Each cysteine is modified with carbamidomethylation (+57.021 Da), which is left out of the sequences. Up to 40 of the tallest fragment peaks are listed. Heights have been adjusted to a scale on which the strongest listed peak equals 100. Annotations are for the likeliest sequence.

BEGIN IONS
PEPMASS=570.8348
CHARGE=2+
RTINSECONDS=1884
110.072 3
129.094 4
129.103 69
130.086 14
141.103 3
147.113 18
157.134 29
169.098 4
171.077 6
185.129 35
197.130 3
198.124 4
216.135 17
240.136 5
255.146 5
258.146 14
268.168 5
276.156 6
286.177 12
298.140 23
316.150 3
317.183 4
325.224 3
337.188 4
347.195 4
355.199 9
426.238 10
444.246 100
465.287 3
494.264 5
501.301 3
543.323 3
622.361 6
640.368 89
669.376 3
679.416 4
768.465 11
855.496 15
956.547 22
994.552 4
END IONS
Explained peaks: y1 at 147.11 | y2 at 276.16 | y3 at 347.20 | y4 at 444.25 | y6 at 640.37 | y7 at 768.47 | y8 at 855.50 | y9 at 956.55 | b2 at 185.13 | b3 at 286.18 | b5 at 501.30 | b10 at 994.55 | y1-18 at 129.10 | y1-17 at 130.09 | y2-18 at 258.15 | y4-18 at 426.24 | y6-18 at 622.36 | b3-18 at 268.17 | b4-18 at 355.20 | b7-18 at 679.42 | a2 at 157.13 | int(PA-28) at 141.10 | int(PA) at 169.10 | int(PV) at 197.13 | int(SK-18) at 198.12 | int(SK) at 216.14 | int(PAE) at 298.14 | int(TSK) at 317.18 | int(KPV) at 325.22 | int(PVPAE) at 494.26
Putative peptide: LATSKPVPAEK - firm, 99%
Elemental formula: C51H89N13O16 | Monoisotopic mass: 1139.6550 Da | Error: +0.0 ppm | Matched intensity: 93% | Protein's organism: Homo sapiens | Measured neutral mass: 1139.655 Da | Residues whose order the peaks leave open: L1-A2, P6-V7

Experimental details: The sample was obtained from Homo sapiens. The experiment used HCD for fragmentation.